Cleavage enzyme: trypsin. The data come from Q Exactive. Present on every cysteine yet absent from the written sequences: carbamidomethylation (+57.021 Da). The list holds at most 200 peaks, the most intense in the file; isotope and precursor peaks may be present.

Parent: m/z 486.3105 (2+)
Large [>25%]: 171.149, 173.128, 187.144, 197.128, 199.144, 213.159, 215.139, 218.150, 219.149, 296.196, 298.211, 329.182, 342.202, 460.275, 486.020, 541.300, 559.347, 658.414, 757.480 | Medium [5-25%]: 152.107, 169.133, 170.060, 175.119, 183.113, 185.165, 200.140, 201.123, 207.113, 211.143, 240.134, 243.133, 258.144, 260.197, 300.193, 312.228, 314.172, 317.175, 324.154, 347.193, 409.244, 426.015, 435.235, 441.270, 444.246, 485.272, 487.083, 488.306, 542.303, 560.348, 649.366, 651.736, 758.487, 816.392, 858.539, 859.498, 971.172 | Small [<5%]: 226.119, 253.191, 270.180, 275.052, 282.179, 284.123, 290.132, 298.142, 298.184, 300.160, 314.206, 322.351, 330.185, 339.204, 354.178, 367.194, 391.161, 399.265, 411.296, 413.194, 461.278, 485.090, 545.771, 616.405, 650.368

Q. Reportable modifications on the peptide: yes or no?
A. None to report.

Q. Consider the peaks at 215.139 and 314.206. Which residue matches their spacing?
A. Gap: 99.067 | Match: valine (V) | Residue mass: 99.068

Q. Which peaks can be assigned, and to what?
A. 218.150 (y2 +AK), 347.193 (y3 +E), 460.275 (y4 +L), 559.347 (y5 +V), 658.414 (y6 +V), 757.480 (y7 +V), 215.139 (b2 +LT), 314.206 (b3 +V), 200.140 (y2-H2O), 201.123 (y2-NH3), 329.182 (y3-H2O), 197.128 (b2-H2O), 296.196 (b3-H2O), 187.144 (a2), 171.149 (internal VV-CO), 185.165 (internal VL-CO), 199.144 (internal VV), 213.159 (internal VL), 243.133 (internal LE), 282.179 (internal TVV-H2O), 298.211 (internal VVV), 300.193 (internal TVV), 312.228 (internal VVL), 314.172 (internal LEA), 342.202 (internal VLE), 411.296 (internal VVVL), 441.270 (internal VVLE), 330.185 (y3-H2O isotope), 461.278 (y4 isotope), 560.348 (y5 isotope), 758.487 (y7 isotope)

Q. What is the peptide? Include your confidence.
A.
1. LTVVVLEAK | very high, 99%

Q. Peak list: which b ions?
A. b2 and b3.

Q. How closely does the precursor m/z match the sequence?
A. We calculate m/z 486.3104, so the error is +0.2 ppm.

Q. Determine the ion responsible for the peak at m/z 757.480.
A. At m/z 757.480: y7, corresponding to the last 7 residues (VVVLEAK), charge 1+.